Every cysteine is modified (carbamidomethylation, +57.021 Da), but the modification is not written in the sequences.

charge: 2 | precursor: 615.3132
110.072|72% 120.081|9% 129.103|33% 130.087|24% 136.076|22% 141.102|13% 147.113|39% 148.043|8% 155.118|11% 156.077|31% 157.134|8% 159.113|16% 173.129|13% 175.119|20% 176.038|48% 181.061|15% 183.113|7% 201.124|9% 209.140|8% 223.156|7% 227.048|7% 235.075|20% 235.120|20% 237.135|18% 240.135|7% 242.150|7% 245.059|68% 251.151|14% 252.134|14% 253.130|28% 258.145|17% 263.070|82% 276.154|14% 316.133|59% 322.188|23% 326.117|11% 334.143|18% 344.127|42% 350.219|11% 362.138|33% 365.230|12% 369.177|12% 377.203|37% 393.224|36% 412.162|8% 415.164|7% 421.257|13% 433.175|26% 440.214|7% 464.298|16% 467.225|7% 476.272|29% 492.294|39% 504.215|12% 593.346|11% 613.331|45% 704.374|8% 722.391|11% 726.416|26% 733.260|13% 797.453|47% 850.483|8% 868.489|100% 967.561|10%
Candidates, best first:
1) [Formyl]-M[Oxidation]SVAALHVTEK (confidence 90%)
Modified residues: formylation on the N-terminus and oxidation on M1 | Elemental formula: C52H88N14O18S | Monoisotopic mass: 1228.6122 Da | Error: -0.3 ppm | Matched intensity: 72% | Cleavages seen: 10 of 10 | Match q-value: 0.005 | Neutral mass: 1228.612 Da
Explained peaks: imm H = 110.072 | y1-H2O = 129.103 | y1-NH3 = 130.087 | y1 = 147.113 | a1 = 148.043 | internal VT-CO = 173.129 | b1 = 176.038 | internal VT-H2O = 183.113 | internal VT = 201.124 | internal HV-CO = 209.140 | internal LH-CO = 223.156 | a2 = 235.075 | internal HV = 237.135 | internal VAA = 242.150 | b2-H2O = 245.059 | internal LH = 251.151 | y2-H2O = 258.145 | b2 = 263.070 | y2 = 276.154 | internal ALH = 322.188 | a3 = 334.143 | b3-H2O = 344.127 | internal LHV = 350.219 | b3 = 362.138 | b4-CH4SO = 369.177 | y3 = 377.203 | internal AALH = 393.224 | b4-H2O = 415.164 | internal ALHV = 421.257 | b4 = 433.175 | b5-CH4SO = 440.214 | internal HVTE = 467.225 | y4 = 476.272 | b5 = 504.215 | y5 = 613.331 | y6 = 726.416 | y7 = 797.453 | y8-H2O = 850.483 | y8 = 868.489 | y9 = 967.561

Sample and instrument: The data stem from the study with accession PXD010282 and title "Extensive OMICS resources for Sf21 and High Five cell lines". The study covers Spodoptera frugiperda and Trichoplusia ni. Recorded for this sample: strain: Sf21; material: cells; extract: tryptic peptides, high pH reversed-phase prefractionated; method: MaxQuant Andromeda peak list, HCD FTMS. Protein cleavage by trypsin. Fragment m/z values are singly charged equivalents where a charge could be assigned, and as recorded otherwise.